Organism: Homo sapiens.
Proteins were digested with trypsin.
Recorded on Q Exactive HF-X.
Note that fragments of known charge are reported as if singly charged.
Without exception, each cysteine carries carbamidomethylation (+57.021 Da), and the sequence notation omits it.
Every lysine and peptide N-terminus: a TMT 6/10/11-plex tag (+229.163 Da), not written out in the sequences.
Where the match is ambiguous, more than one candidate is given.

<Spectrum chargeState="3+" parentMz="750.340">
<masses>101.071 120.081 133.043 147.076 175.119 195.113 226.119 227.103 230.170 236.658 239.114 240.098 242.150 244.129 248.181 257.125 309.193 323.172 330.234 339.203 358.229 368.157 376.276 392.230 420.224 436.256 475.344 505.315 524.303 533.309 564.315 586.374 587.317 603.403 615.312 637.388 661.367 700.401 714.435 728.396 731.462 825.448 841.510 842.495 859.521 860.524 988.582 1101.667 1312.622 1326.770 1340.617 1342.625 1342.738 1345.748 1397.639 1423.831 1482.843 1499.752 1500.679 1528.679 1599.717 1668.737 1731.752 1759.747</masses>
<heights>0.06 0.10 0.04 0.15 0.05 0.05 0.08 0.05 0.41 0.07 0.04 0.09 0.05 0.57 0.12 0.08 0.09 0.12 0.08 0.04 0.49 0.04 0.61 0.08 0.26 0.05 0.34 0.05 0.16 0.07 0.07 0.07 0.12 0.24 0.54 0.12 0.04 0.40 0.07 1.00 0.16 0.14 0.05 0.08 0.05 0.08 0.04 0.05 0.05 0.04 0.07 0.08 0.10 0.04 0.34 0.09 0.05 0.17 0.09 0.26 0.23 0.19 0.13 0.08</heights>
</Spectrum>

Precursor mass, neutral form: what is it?
With 1.00728 as the proton mass, (m/z − 1.00728) × 3 = 2247.998 Da.

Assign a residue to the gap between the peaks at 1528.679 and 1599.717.
Here the gap is 71.038, a match for alanine (A) with its residue mass of 71.037.

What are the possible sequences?
* KCCEGSCGMACFVPQ - very high, 99%

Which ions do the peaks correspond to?
101.071: Q immonium; 120.081: F immonium; 133.043: C(cam) immonium; 147.076: y1; 226.119: y2-18; 227.103: y2-17; 230.170: intact tag; 244.129: y2; 1312.622: a7; 1340.617: b7; 1397.639: b8; 1500.679: a9; 1528.679: b9; 1599.717: b10; 1731.752: a11; 1759.747: b11

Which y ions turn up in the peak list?
y1 and y2.

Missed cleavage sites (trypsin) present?
The chain stayed uncut after K1, which makes 1.

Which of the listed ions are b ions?
b7, b8, b9, b10 and b11.

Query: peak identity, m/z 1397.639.
m/z 1397.639 is due to b8, that is, the first 8 residues (KCCEGSCG), charge 1+.